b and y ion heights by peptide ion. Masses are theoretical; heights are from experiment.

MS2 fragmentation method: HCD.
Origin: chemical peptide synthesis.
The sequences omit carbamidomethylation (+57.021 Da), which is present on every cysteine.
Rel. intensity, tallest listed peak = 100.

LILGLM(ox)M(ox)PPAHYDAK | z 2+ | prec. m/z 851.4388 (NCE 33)
	147.1128|6 y1
	218.1499|18 y2
	227.1754|30 b2
	333.1768|9 y3
	340.2595|2 b3
	397.2809|15 b4
	449.7245|2 y8^2
	496.2402|12 y4
	510.3650|1 b5
	596.7599|4 y10^2
	633.2991|14 y5
	657.4004|3 b6
	681.8127|5 y12^2
	704.3362|4 y6
	738.3547|7 y13^2
	801.3890|16 y7
	898.4418|100 y8
	901.4886|3 b8
	1045.4772|16 y9
	1192.5126|8 y10
	1305.5966|2 y11
	1362.6180|8 y12
	1475.7021|4 y13

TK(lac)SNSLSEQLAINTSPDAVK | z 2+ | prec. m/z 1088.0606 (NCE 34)
	147.1128|16 y1
	302.1711|62 b2
	317.2183|23 y3
	389.2031|31 b3
	503.2460|11 b4
	529.2980|100 y5
	590.2780|12 b5
	616.3301|34 y6
	717.3777|24 y7
	831.4207|57 y8
	944.5048|24 y9
	1015.5419|66 y10
	1128.6259|39 y11
	1385.7271|14 y13
	1472.7592|32 y14
	1786.9181|15 y17

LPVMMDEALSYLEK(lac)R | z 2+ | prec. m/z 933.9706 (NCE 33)
	175.1190|85 y1
	211.1441|100 b2
	310.2125|46 b3
	375.2350|30 y2
	441.2530|25 b4
	504.2776|12 y3
	617.3617|62 y4
	780.4250|19 y5
	867.4570|22 y6
	980.5411|29 y7
	1051.5782|44 y8
	1180.6208|55 y9
	1295.6478|54 y10
	1426.6882|78 y11
	1557.7288|74 y12
	1656.7971|29 y13

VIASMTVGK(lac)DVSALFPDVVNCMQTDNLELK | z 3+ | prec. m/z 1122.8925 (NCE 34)
	147.1128|100 y1
	213.1598|70 b2
	260.1969|81 y2
	284.1969|39 b3
	371.2289|70 b4
	616.3665|70 y5
	731.3934|47 y6
	832.4411|85 y7
	960.4996|45 y8
	1091.5402|82 y9

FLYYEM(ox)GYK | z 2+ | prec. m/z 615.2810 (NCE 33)
	147.1128|22 y1
	261.1598|60 b2
	310.1761|6 y2
	367.1976|22 y3
	424.2231|4 b3
	485.2048|3 y7^2
	514.2330|20 y4
	587.2864|3 b4
	643.2756|29 y5
	806.3389|55 y6
	969.4022|100 y7
	1082.4863|10 y8